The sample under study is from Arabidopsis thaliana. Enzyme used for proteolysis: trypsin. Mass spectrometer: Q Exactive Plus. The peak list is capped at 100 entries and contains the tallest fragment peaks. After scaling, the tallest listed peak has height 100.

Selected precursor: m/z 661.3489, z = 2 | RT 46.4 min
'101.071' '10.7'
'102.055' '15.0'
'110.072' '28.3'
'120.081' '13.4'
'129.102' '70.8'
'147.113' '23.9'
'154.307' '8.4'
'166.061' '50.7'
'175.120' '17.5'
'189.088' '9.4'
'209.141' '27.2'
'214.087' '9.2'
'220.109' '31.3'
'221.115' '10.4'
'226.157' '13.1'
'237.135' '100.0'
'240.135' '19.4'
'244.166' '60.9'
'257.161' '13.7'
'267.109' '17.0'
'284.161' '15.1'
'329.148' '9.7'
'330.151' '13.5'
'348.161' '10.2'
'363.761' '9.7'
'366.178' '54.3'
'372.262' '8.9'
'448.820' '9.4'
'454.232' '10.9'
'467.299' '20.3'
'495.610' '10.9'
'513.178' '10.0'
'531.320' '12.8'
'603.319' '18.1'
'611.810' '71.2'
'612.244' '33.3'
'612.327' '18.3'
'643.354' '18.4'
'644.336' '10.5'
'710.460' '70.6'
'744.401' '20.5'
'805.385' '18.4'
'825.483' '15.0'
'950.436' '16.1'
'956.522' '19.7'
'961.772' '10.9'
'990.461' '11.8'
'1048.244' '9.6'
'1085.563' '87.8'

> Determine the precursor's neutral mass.
With 1.00728 as the proton mass, (m/z − 1.00728) × 2 = 1320.683 Da.

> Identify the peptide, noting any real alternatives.
VHEMDPLQKPK
Conf.: secure, 99%
Close rivals: -

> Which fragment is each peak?
101.07 immonium Q | 102.06 immonium E | 110.07 immonium H | 129.10 y(1)-H2O+ | 147.11 y(1)+ | 209.14 a(2)+ | 226.16 y(2)-H2O+ | 237.14 b(2)+ | 244.17 y(2)+ | 257.16 internal-QK | 267.11 internal-HE | 366.18 b(3)+ | 372.26 y(3)+ | 454.23 internal-DPLQ | 467.30 internal-PLQK | 513.18 internal-HEMD | 611.81 y(10)++ | 612.24 b(5)+ | 710.46 y(6)+ | 825.48 y(7)+ | 950.44 b(8)+ | 956.52 y(8)+ | 1085.56 y(9)+

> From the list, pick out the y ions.
y1, y2, y3, y6, y7, y8, y9 and y10.

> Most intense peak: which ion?
m/z 237.135 = b(2)+; the first 2 residues (VH), charge 1+.